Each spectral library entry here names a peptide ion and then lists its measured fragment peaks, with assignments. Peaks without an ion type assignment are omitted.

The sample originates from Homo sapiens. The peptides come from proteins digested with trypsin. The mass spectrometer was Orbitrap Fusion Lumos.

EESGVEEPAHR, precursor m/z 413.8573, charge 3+
175.119 387 y1
226.119 202 int(SGV-18)
240.637 250 y4^2
241.081 288 b2-18
244.129 210 int(SGV)
259.094 160 b2
286.138 187 int(GVE)
312.177 234 y2
360.672 139 y6-18^2
480.267 999 y4
609.313 161 y5
738.353 362 y6
Estimated probability: 0.99

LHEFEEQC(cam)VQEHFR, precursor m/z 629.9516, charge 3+
175.118 852 y1
251.151 843 b2
380.193 274 b3
459.246 481 y3
588.289 440 y4
716.347 999 y5
815.415 430 y6
913.401 639 b7
975.449 719 y7
Estimated probability: 0.99

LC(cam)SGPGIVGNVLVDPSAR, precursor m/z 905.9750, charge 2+
155.081 26 int(GP)
175.119 54 y1
212.102 50 int(GPG)
246.126 27 a2
268.165 46 int(PGI)
274.122 52 b2
325.186 38 int(GPGI)
413.215 50 y4-17
430.240 999 y4
544.258 31 a6
545.268 122 y5
554.245 29 b6-18
572.247 51 b6
644.336 51 y6
657.343 66 a7
685.338 38 b7
697.391 42 y14^2
757.422 158 y7
784.402 46 b8
856.491 84 y8
970.527 75 y9
1027.553 544 y10
1126.619 431 y11
1239.699 54 y12
1296.715 77 y13
1393.777 103 y14
1450.799 34 y15
1537.840 94 y16
Estimated probability: 0.99

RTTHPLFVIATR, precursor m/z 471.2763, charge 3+
158.092 24 y1-17
175.118 142 y1
183.149 295 int(PL-28)
211.144 143 int(PL)
219.149 37 int(FV-28)
247.144 31 int(FV)
248.635 104 b4^2
259.141 40 y2-17
276.164 30 y2
297.161 86 b5^2
330.177 47 y3-17
347.203 113 y3
353.703 186 b6^2
358.213 78 int(PLF)
359.205 85 b3
360.225 23 int(LFV)
427.236 110 b7^2
443.262 23 y4-17
457.280 23 int(PLFV)
458.783 54 y8^2
460.287 288 y4
468.267 220 a4
476.771 24 b8^2
478.250 27 b4-18
496.262 999 b4
559.355 350 y5
706.421 890 y6
819.505 216 y7
853.461 23 b7
916.555 96 y8
Estimated probability: 0.99